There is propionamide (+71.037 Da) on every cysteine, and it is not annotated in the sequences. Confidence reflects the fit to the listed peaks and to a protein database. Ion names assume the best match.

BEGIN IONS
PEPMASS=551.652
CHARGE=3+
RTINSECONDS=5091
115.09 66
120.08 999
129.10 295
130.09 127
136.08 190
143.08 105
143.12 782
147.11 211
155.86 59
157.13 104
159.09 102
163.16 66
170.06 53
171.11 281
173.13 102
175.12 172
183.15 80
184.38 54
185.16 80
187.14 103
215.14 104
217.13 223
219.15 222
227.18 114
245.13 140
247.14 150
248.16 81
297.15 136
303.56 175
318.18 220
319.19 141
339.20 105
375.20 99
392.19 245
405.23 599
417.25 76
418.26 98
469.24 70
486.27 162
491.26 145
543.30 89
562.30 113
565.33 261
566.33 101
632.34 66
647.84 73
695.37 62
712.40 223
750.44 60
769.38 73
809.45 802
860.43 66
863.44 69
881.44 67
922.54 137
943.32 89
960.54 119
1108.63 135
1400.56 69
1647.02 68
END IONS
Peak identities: 147.11 is y1, 248.16 is y2, 319.19 is y3, 418.26 is y4, 565.33 is y5, 712.40 is y6, 809.45 is y7, 405.23 is y7²⁺, 922.54 is y8, 1108.63 is y10, 171.11 is b2, 318.18 is b3, 417.25 is b4, 632.34 is b6, 129.10 is y1-H2O, 130.09 is y1-NH3, 143.12 is a2, 217.13 is int PF-CO, 219.15 is int FV-CO, 245.13 is int PF, 247.14 is int FV, 375.20 is int FVQ, 392.19 is int PFF, 491.26 is int PFFV, 120.08 is Imm-F
ID: GIFVQSVLPFFVATK (prob. 99%)
Formula: C82H125N17O19 | Calculated monoisotopic mass: 1651.9338 Da | Matched intensity: 67% | Cleavages seen: 13 of 14 | From protein: Very-long-chain 3-oxoacyl-CoA reductase (HSD17B12, F6RBM0) | Location: 282-296 | Precursor neutral mass: 1651.934 Da | Order not shown by the fragments: G1-I2

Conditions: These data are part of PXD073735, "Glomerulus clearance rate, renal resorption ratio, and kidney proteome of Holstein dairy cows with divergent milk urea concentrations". The sample originates from Bos taurus. The enzyme used for digestion was trypsin. Instrument used: Q Exactive HF.